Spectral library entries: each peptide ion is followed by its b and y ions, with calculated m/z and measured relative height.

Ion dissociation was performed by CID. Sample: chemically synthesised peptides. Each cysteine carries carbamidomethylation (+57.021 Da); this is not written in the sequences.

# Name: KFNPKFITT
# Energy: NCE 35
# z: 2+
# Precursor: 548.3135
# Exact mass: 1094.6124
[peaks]
{221.113, 3} "y_2"
{276.171, 2} "b_2"
{390.214, 5} "b_3"
{438.261, 3} "b_7++"
{481.266, 1} "y_4"
{488.784, 100} "b_8++"
{609.361, 1} "y_5"
{615.361, 3} "b_5"
{706.413, 9} "y_6"
{762.430, 2} "b_6"
{820.456, 7} "y_7"
{875.514, 12} "b_7"
{967.525, 12} "y_8"
{976.561, 2} "b_8"
$$$$

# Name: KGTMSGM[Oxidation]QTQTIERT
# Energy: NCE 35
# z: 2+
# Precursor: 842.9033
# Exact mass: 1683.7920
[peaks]
{276.167, 19} "y_2"
{405.209, 28} "y_3"
{418.212, 7} "b_4"
{419.183, 2} "b_8++"
{469.707, 5} "b_9++"
{505.244, 5} "b_5"
{518.293, 33} "y_4"
{562.265, 7} "b_6"
{619.341, 58} "y_5"
{634.301, 9} "y_11++"
{699.821, 5} "y_12++"
{705.324, 7} "b_13++"
{709.301, 19} "b_7"
{747.400, 40} "y_6"
{750.345, 7} "y_13++"
{778.856, 30} "y_14++"
{783.374, 100} "b_14++"
{848.447, 23} "y_7"
{938.407, 12} "b_9"
{976.506, 42} "y_8"
{1066.466, 19} "b_10"
{1123.541, 14} "y_9"
{1167.513, 9} "b_11"
{1180.563, 47} "y_10"
{1267.595, 37} "y_11"
{1280.597, 19} "b_12"
{1398.635, 14} "y_12"
{1409.640, 21} "b_13"
{1499.683, 5} "y_13"
{1556.704, 21} "y_14"
$$$$

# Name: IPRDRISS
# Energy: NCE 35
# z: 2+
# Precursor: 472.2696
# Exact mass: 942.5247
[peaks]
{193.082, 11} "y_2"
{306.166, 6} "y_3"
{319.690, 43} "b_5++"
{367.245, 39} "b_3"
{376.232, 13} "b_6++"
{415.728, 61} "y_7++"
{419.748, 67} "b_7++"
{462.267, 100} "y_4"
{482.272, 59} "b_4"
{577.294, 24} "y_5"
{638.373, 4} "b_5"
{830.448, 4} "y_7"
$$$$

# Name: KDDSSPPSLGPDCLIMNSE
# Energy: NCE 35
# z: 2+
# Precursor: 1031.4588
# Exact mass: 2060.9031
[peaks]
{349.135, 2} "y_3"
{359.156, 2} "b_3"
{446.188, 3} "b_4"
{464.225, 2} "b_9++"
{480.176, 13} "y_4"
{533.220, 35} "b_5"
{593.260, 5} "y_5"
{630.273, 4} "b_6"
{706.344, 2} "y_6"
{727.326, 3} "b_7"
{735.332, 2} "b_14++"
{791.875, 4} "b_15++"
{814.358, 15} "b_8"
{857.395, 7} "b_16++"
{866.375, 17} "y_7"
{914.416, 17} "b_17++"
{927.442, 100} "b_9"
{957.932, 43} "b_18++"
{984.463, 29} "b_10"
{1078.454, 23} "y_9"
{1135.476, 89} "y_10"
{1196.543, 12} "b_12"
{1248.560, 19} "y_11"
{1335.592, 4} "y_12"
{1356.574, 4} "b_13"
{1432.645, 9} "y_13"
{1469.658, 16} "b_14"
{1529.697, 89} "y_14"
{1582.742, 48} "b_15"
{1616.729, 6} "y_15"
{1703.761, 1} "y_16"
{1713.782, 18} "b_16"
{1818.788, 1} "y_17"
$$$$

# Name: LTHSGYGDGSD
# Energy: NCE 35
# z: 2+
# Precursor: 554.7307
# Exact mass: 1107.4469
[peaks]
{215.139, 2} "b_2"
{221.077, 12} "y_2"
{278.098, 10} "y_3"
{352.198, 6} "b_3"
{393.125, 14} "y_4"
{416.185, 15} "b_8++"
{439.230, 18} "b_4"
{444.696, 11} "b_9++"
{447.665, 16} "y_9++"
{450.147, 36} "y_5"
{488.212, 100} "b_10++"
{496.251, 15} "b_5"
{498.189, 8} "y_10++"
{613.210, 6} "y_6"
{659.315, 37} "b_6"
{670.231, 7} "y_7"
{716.336, 24} "b_7"
{757.263, 14} "y_8"
{831.363, 48} "b_8"
{888.385, 45} "b_9"
{894.322, 6} "y_9"
{975.417, 19} "b_10"
{995.370, 1} "y_10"
$$$$

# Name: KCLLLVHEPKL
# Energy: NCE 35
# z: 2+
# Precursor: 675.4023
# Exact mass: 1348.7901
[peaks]
{260.197, 6} "y_2"
{289.133, 2} "b_2"
{357.250, 42} "y_3"
{402.217, 4} "b_3"
{486.292, 6} "y_4"
{497.281, 2} "b_8++"
{515.301, 9} "b_4"
{531.340, 2} "y_9++"
{545.807, 9} "b_9++"
{609.855, 43} "b_10++"
{611.355, 87} "y_10++"
{623.351, 29} "y_5"
{628.385, 17} "b_5"
{722.420, 23} "y_6"
{727.453, 22} "b_6"
{835.504, 23} "y_7"
{864.512, 27} "b_7"
{948.588, 14} "y_8"
{993.555, 100} "b_8"
{1061.672, 20} "y_9"
{1090.608, 7} "b_9"
{1221.702, 22} "y_10"
$$$$

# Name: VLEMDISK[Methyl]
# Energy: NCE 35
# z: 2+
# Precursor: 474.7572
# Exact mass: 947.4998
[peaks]
{213.160, 30} "b_2"
{248.160, 3} "y_2"
{342.202, 7} "b_3"
{361.245, 3} "y_3"
{368.681, 1} "y_6++"
{425.223, 4} "y_7++"
{588.270, 2} "b_5"
{607.312, 16} "y_5"
{701.354, 1} "b_6"
{736.355, 100} "y_6"
{849.439, 6} "y_7"
$$$$

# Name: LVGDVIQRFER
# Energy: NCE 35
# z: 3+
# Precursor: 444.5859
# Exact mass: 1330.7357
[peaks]
{213.160, 7} "b_2"
{474.275, 3} "y_7++"
{560.299, 100} "y_9++"
{609.833, 8} "y_10++"
$$$$

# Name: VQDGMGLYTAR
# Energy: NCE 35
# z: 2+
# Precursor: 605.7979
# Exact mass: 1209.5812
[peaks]
{228.134, 17} "b_2"
{246.156, 3} "y_2"
{343.161, 9} "b_3"
{347.204, 13} "y_3"
{400.183, 2} "b_4"
{510.267, 29} "y_4"
{531.223, 11} "b_5"
{556.264, 22} "y_10++"
{588.245, 17} "b_6"
{623.351, 8} "y_5"
{680.373, 53} "y_6"
{701.329, 11} "b_7"
{811.413, 8} "y_7"
{864.392, 6} "b_8"
{868.435, 24} "y_8"
{965.440, 5} "b_9"
{983.461, 100} "y_9"
{1036.477, 2} "b_10"
$$$$

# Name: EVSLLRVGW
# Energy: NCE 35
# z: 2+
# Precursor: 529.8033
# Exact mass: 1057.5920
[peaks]
{205.097, 21} "y_1"
{229.118, 11} "b_2"
{262.119, 30} "y_2"
{316.150, 3} "b_3"
{361.187, 30} "y_3"
{372.232, 4} "y_6++"
{415.748, 18} "y_7++"
{427.758, 2} "b_8++"
{429.234, 4} "b_4"
{465.282, 2} "y_8++"
{517.288, 100} "y_4"
{542.318, 4} "b_5"
{630.372, 79} "y_5"
{698.420, 14} "b_6"
{743.456, 10} "y_6"
{797.488, 9} "b_7"
{830.488, 51} "y_7"
{854.509, 10} "b_8"
$$$$

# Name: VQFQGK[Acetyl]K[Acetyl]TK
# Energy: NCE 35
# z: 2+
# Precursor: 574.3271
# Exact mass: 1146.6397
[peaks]
{228.134, 25} "b_2"
{248.160, 4} "y_2"
{375.203, 9} "b_3"
{418.266, 9} "y_3"
{460.764, 16} "y_7++"
{503.261, 8} "b_4"
{524.793, 9} "y_8++"
{560.283, 2} "b_5"
{588.372, 3} "y_4"
{645.393, 30} "y_5"
{730.388, 5} "b_6"
{773.452, 17} "y_6"
{900.494, 6} "b_7"
{920.520, 100} "y_7"
{1001.541, 6} "b_8"
$$$$

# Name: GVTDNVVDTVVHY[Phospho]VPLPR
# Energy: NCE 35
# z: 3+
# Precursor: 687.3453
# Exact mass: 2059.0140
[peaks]
{258.145, 3} "b_3"
{272.172, 7} "y_2"
{373.172, 2} "b_4"
{385.256, 1} "y_3"
{481.236, 4} "y_7++"
{482.309, 22} "y_4"
{487.215, 2} "b_5"
{530.771, 6} "y_8++"
{580.305, 3} "y_9++"
{581.377, 2} "y_5"
{586.283, 12} "b_6"
{630.829, 19} "y_10++"
{737.876, 94} "y_12++"
{740.329, 5} "b_13++"
{787.411, 20} "y_13++"
{789.864, 6} "b_14++"
{800.378, 2} "b_8"
{824.407, 4} "y_6"
{844.432, 27} "y_14++"
{894.932, 3} "b_16++"
{901.426, 2} "b_9"
{901.945, 13} "y_15++"
{943.458, 6} "b_17++"
{952.469, 100} "y_16++"
{961.466, 3} "y_7"
{1002.004, 1} "y_17++"
$$$$